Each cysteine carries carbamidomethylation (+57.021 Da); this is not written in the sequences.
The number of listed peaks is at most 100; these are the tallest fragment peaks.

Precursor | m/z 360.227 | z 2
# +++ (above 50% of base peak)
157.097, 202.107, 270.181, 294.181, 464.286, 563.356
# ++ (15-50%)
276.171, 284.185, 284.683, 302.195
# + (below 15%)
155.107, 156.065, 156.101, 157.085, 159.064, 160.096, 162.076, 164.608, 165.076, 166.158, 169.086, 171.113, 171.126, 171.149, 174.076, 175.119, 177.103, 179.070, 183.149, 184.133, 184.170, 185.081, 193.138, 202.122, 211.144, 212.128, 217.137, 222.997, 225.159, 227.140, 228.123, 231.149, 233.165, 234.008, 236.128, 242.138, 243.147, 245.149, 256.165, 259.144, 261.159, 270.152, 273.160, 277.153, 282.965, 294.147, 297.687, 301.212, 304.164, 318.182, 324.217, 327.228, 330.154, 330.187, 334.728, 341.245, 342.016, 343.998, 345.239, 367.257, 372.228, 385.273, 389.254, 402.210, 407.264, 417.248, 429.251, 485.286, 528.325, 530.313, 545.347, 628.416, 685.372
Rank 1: GVVGLFK
Posterior probability: 0.85
Competing matches: none of these - 0.15
Modified residues: none; Elemental formula: C35H58N8O8; Residues the ladder does not order: G1-V2, F6-K7
Matched peaks: 157.10 -> b2; 256.17 -> b3; 270.18 -> internal-VGL; 276.17 -> y2-H2O; 277.15 -> y2-NH3; 294.18 -> y2; 318.18 -> internal-GLF; 389.25 -> y3-H2O; 407.26 -> y3; 417.25 -> internal-VGLF; 464.29 -> y4; 563.36 -> y5

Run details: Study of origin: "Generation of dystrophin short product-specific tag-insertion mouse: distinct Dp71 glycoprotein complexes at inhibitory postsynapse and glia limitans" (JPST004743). The sample was sourced from Mus musculus. Proteins were proteolysed with trypsin. Instrument: Q Exactive, HCD.